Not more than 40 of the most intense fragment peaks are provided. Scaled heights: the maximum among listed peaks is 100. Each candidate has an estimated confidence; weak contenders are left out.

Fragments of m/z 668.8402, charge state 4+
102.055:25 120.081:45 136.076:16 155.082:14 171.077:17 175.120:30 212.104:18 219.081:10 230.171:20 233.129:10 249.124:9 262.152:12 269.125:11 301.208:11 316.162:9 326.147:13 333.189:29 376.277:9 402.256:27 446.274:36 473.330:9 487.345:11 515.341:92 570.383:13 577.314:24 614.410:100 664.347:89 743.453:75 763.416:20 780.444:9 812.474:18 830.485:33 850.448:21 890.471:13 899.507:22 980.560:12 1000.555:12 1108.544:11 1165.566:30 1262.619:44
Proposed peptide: [+229.1629]-ATLVESSTSGFTPGGGGSSVSMIASR
Chance of being right: 0.99
Not ruled out: none close
Formula: C109[13C]4H187N30[15N]O41S
Monoisotopic mass: 2671.3326 Da
Backbone bonds with an ion: 17 of 25
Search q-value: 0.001
Source protein: Nuclear autoantigenic sperm protein (NASP, P49321)
Position in protein: 672-697
Organism: Homo sapiens
Order not fixed by the main ion series: S7-T12, G15-S18
Matched peaks: 614.410 b4; 515.341 b3; 664.347 y6; 743.453 b5; 120.081 immonium F; 1262.619 y14; 446.274 y4; 830.485 b6; 175.120 y1; 1165.566 y13; 333.189 y3; 402.256 b2; 102.055 immonium E; 577.314 y5; 899.507 b7-H2O; 850.448 y8; 230.171 tag ion; 763.416 y7; 812.474 b6-H2O; 212.104 internal-PGG; 155.082 internal-PG; 326.147 internal-PGGGG; 1000.555 b8-H2O; 262.152 y2; 1108.544 y12; 269.125 internal-PGGG; 487.345 a3; 301.208 b1; 219.081 internal-SM; 249.124 internal-FT; 316.162 y3-NH3

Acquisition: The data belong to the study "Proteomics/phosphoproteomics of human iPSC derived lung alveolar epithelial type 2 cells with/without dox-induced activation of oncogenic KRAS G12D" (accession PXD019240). The sample under study is from Homo sapiens. The sample: strain: iPSC line with NKX2-1 GFP and SFTPC tdTomato reporters; material: iPSC-derived alveolar epithelial type 2 cells; genotype: doxycycline-inducible KRAS G12D in AAVS1; extract: whole proteome; tmt mix: doxycycline vs vehicle. Digestion of the proteins employed trypsin. The measurements were made on Q Exactive HF-X. Fragments with a clear isotope pattern were recalculated as singly charged ions.